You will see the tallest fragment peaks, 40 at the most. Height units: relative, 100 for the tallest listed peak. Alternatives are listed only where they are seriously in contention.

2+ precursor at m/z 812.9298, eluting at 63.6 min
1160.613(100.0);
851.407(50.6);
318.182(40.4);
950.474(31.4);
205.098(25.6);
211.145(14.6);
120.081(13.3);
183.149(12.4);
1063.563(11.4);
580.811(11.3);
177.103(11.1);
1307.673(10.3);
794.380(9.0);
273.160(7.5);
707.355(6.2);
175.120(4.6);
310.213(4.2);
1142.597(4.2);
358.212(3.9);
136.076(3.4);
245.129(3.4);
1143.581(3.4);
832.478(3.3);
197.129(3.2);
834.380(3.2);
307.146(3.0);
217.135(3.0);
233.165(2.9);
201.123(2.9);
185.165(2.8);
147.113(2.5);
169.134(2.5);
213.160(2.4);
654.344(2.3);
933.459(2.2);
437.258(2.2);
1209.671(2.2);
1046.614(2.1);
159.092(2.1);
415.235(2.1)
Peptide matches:
- GFLFPLVGSGTC(+57.02)TLR (prob. 99%)
Chemical formula: C74H117N19O20S
Calculated monoisotopic mass: 1623.8443 Da
Intensity explained: 90%
Bond coverage: 9 of 14
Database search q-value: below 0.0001
Neutral mass: 1623.845 Da
Order not shown by the fragments: G1-F2, G10-L14
Labelled peaks: [(120.08, "Imm-F"), (175.12, "y(1)"), (177.10, "a(2)"), (183.15, "internal PL-CO"), (185.17, "internal LV-CO"), (205.10, "b(2)"), (211.15, "internal PL"), (213.16, "internal LV"), (217.14, "internal FP-CO"), (245.13, "internal FP"), (310.21, "internal PLV"), (318.18, "b(3)"), (358.21, "internal LFP"), (580.81, "y(11)(2+)"), (654.34, "y(12)(2+)"), (707.36, "y(6)"), (794.38, "y(7)"), (834.38, "y(8)-NH3"), (851.41, "y(8)"), (933.46, "y(9)-NH3"), (950.47, "y(9)"), (1063.56, "y(10)"), (1142.60, "y(11)-H2O"), (1143.58, "y(11)-NH3"), (1160.61, "y(11)"), (1307.67, "y(12)")]

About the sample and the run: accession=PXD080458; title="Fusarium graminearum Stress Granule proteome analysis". The biological material was derived from Fusarium graminearum. Sample details: extract: stress granule-enriched fraction. The proteins underwent trypsin digestion. Spectra from Q Exactive.